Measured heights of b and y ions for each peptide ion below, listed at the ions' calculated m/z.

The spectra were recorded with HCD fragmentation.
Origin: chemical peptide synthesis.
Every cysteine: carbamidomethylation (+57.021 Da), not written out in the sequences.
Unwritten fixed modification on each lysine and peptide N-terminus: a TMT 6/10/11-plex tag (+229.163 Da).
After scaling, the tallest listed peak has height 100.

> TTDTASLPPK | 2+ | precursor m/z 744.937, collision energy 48
331.218 = 29 (b1), 376.276 = 100 (y1)
432.266 = 13 (b2), 473.328 = 80 (y2)
547.292 = 90 (b3), 570.381 = 50 (y3)
648.340 = 36 (b4), 683.465 = 2 (y4)
719.377 = 36 (b5), 806.409 = 30 (b6)
919.493 = 2 (b7)

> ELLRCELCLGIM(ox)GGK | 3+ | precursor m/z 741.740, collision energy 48
319.181 = 3 (y4++), 359.213 = 100 (b1)
371.245 = 29 (b4++), 376.276 = 56 (y1)
433.297 = 32 (y2), 451.260 = 10 (b5++)
472.297 = 86 (b2), 490.319 = 74 (y3)
515.781 = 40 (b6++), 572.323 = 17 (b7++)
585.381 = 53 (b3), 637.354 = 2 (y4)
652.339 = 27 (b8++), 708.881 = 5 (b9++)
737.391 = 13 (b10++), 741.482 = 6 (b4)
1030.555 = 11 (b6), 1473.776 = 3 (b10)

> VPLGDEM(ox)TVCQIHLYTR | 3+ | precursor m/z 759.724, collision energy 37
175.119 = 29 (y1), 276.167 = 16 (y2)
329.239 = 100 (b1), 345.190 = 21 (y5++)
401.732 = 4 (y6++), 426.291 = 4 (b2)
439.230 = 41 (y3), 539.375 = 30 (b3)
545.777 = 14 (y8++), 552.314 = 48 (y4)
595.311 = 8 (y9++), 596.397 = 20 (b4)
645.835 = 4 (y10++), 689.373 = 79 (y5)
711.424 = 69 (b5), 802.457 = 32 (y6)
840.466 = 61 (b6), 863.429 = 2 (b13++)
930.516 = 29 (y7), 987.502 = 8 (b7)
1088.550 = 6 (b8), 1090.546 = 66 (y8)
1187.618 = 4 (b9), 1189.615 = 15 (y9)
1290.662 = 10 (y10)

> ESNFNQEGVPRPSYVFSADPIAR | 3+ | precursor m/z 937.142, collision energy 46
175.119 = 42 (y1), 246.156 = 9 (y2)
359.213 = 17 (b1), 446.245 = 10 (b2)
456.293 = 100 (y4), 560.288 = 21 (b3)
707.356 = 8 (b4), 729.389 = 1 (y7)
821.399 = 7 (b5), 876.457 = 1 (y8)
917.950 = 1 (b14++), 949.458 = 4 (b6)
975.526 = 1 (y9), 1078.500 = 2 (b7)
1135.522 = 4 (b8), 1234.590 = 1 (b9)

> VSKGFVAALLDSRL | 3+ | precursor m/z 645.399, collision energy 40
132.102 = 1 (y1), 288.203 = 2 (y2)
329.239 = 12 (b1), 375.235 = 100 (y3)
387.268 = 4 (b3++), 415.779 = 6 (b4++)
416.271 = 6 (b2), 489.313 = 30 (b5++)
490.262 = 4 (y4), 538.847 = 27 (b6++)
574.366 = 42 (b7++), 603.346 = 4 (y5)
609.884 = 52 (b8++), 666.426 = 18 (b9++)
716.430 = 3 (y6), 722.968 = 2 (b10++)
759.964 = 1 (y12++), 780.482 = 21 (b11++)
787.467 = 5 (y7), 803.480 = 6 (y13++)
823.998 = 3 (b12++), 858.504 = 8 (y8)
957.573 = 3 (y9), 977.618 = 1 (b5)
1104.641 = 1 (y10), 1147.724 = 1 (b7)
1161.663 = 3 (y11)

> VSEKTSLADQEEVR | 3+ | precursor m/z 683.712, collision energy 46
175.119 = 100 (y1), 274.187 = 94 (y2)
329.239 = 35 (b1), 403.230 = 24 (y3)
416.271 = 19 (b2), 451.789 = 11 (b4++)
502.313 = 12 (b5++), 532.273 = 5 (y4)
545.313 = 20 (b3), 545.829 = 28 (b6++)
602.371 = 17 (b7++), 637.890 = 12 (b8++)
660.331 = 68 (y5), 695.403 = 38 (b9++)
759.432 = 7 (b10++), 775.358 = 7 (y6)
846.395 = 6 (y7), 860.949 = 3 (y13++)
959.479 = 5 (y8), 1046.511 = 7 (y9)
1147.559 = 4 (y10)

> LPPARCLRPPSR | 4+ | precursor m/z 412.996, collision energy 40
175.119 = 30 (y1), 228.632 = 4 (y4++)
262.151 = 4 (y2), 343.254 = 100 (b1)
359.204 = 17 (y3), 363.224 = 3 (y6++)
382.753 = 6 (b5++), 398.576 = 2 (b8+++)
403.893 = 3 (y10+++), 436.244 = 14 (y11+++)
440.307 = 2 (b2), 443.240 = 4 (y7++)
456.257 = 34 (y4), 462.768 = 5 (b6++)
463.278 = 3 (b10+++), 492.289 = 1 (b11+++)
605.335 = 2 (y10++), 608.397 = 2 (b4)
653.862 = 2 (y11++)

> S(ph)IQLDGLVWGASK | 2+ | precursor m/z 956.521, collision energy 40
376.276 = 67 (y1), 397.169 = 41 (b1)
463.308 = 65 (y2), 510.253 = 5 (b2)
534.345 = 33 (y3), 591.366 = 100 (y4)
638.311 = 21 (b3), 751.395 = 7 (b4)
777.446 = 95 (y5), 866.422 = 13 (b5)
876.514 = 35 (y6), 923.444 = 4 (b6)
989.598 = 7 (y7), 1036.528 = 6 (b7)
1046.620 = 45 (y8), 1135.596 = 3 (b8)
1161.646 = 16 (y9), 1274.731 = 11 (y10)
1402.789 = 4 (y11), 1515.873 = 2 (y12)

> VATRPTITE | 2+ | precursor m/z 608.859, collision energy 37
148.060 = 27 (y1), 249.108 = 97 (y2)
329.216 = 26 (b4++), 329.239 = 47 (b1)
377.742 = 4 (b5++), 400.276 = 41 (b2)
428.266 = 34 (b6++), 463.240 = 1 (y4)
484.808 = 31 (b7++), 501.323 = 31 (b3)
535.332 = 66 (b8++), 560.293 = 35 (y5)
657.424 = 19 (b4), 716.394 = 8 (y6)
817.441 = 22 (y7), 855.525 = 4 (b6)
888.479 = 100 (y8), 968.609 = 4 (b7)

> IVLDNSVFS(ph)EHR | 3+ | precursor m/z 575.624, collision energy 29
175.119 = 24 (y1), 312.178 = 30 (y2)
343.254 = 18 (b1), 378.147 = 8 (y5++)
427.681 = 9 (y6++), 441.220 = 12 (y3)
442.323 = 62 (b2), 471.197 = 4 (y7++)
528.219 = 5 (y8++), 555.407 = 58 (b3)
608.219 = 23 (y4), 670.434 = 100 (b4)
755.287 = 29 (y5), 784.477 = 64 (b5)
854.356 = 9 (y6), 871.509 = 87 (b6)
941.388 = 4 (y7), 970.577 = 19 (b7)

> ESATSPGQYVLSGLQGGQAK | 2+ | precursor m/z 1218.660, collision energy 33
359.213 = 30 (b1), 376.276 = 43 (y1)
446.245 = 19 (b2), 447.313 = 28 (y2)
517.282 = 32 (b3), 575.371 = 9 (y3)
618.330 = 59 (b4), 632.393 = 14 (y4)
689.414 = 50 (y5), 705.362 = 100 (b5)
802.414 = 4 (b6), 817.473 = 37 (y6)
859.436 = 11 (b7), 866.483 = 13 (y15++)
909.999 = 4 (y16++), 930.557 = 12 (y7)
1074.610 = 56 (y9), 1150.558 = 26 (b9)
1187.695 = 51 (y10), 1249.626 = 39 (b10)
1286.763 = 23 (y11), 1362.710 = 21 (b11)
1449.826 = 23 (y12), 1506.764 = 7 (b13)
1619.848 = 8 (b14), 1731.959 = 25 (y15)
1747.906 = 3 (b15), 1818.991 = 3 (y16)

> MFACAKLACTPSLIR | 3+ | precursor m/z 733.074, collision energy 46
175.119 = 100 (y1), 288.203 = 9 (y2)
361.211 = 74 (b1), 401.287 = 7 (y3)
488.319 = 4 (y4), 508.279 = 45 (b2)
579.316 = 31 (b3), 584.325 = 47 (b6++)
585.372 = 28 (y5), 640.867 = 18 (b7++)
676.385 = 16 (b8++), 686.420 = 8 (y6)
694.418 = 2 (y10++), 729.937 = 1 (y11++)
739.347 = 26 (b4), 756.401 = 9 (b9++)
806.924 = 3 (b10++), 810.384 = 14 (b5)
845.471 = 3 (y13++), 846.450 = 9 (y7)
917.487 = 14 (y8), 1030.571 = 11 (y9)
1167.642 = 2 (b6)